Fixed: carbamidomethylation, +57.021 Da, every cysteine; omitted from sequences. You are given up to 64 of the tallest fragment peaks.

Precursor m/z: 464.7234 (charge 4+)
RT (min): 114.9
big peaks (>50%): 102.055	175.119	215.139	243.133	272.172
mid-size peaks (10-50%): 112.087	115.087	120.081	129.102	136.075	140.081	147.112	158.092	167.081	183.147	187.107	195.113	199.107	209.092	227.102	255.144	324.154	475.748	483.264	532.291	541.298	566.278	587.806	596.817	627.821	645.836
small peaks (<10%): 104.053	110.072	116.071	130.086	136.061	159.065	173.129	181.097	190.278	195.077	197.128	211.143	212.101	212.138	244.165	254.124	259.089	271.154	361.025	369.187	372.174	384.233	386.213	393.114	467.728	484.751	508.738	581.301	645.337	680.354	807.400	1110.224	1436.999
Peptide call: LEEPPELNRQS(ph)PNPR
Confidence in the match: high, 99%
Modifications: phosphorylation on S11
Chemical formula: C75H123N24O29P
Mass error: +1.1 ppm
Explained intensity: 69%
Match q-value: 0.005
Organism: Homo sapiens
Stretches of unproven order: L1-E2, E6-S11
Fragment matches: Imm-E 102.055, Imm-R-NH3 112.087, y1-NH3 158.092, y1 175.119, internal PP 195.113, internal EP-CO 199.107, internal EP-H2O 209.092, internal PN 212.101, a2 215.139, internal EP 227.102, b2 243.133, y2-NH3 255.144, internal EE 259.089, y2 272.172, internal EPP 324.154, y3-NH3 369.187, b3 372.174, internal LNR 384.233, y3 386.213, internal QS(ph)P 393.114, y8-H3PO4^2 475.748, y4 483.264, y9-H3PO4^2 532.291, b5 566.278, y10-H3PO4^2 596.817, y11-H3PO4^2 645.337, y11-H3PO4^2 iso1 645.836, y6-H3PO4 680.354

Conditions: Species of origin: Homo sapiens. Cleaved with trypsin. Instrument: Q Exactive Plus (fragmentation by HCD).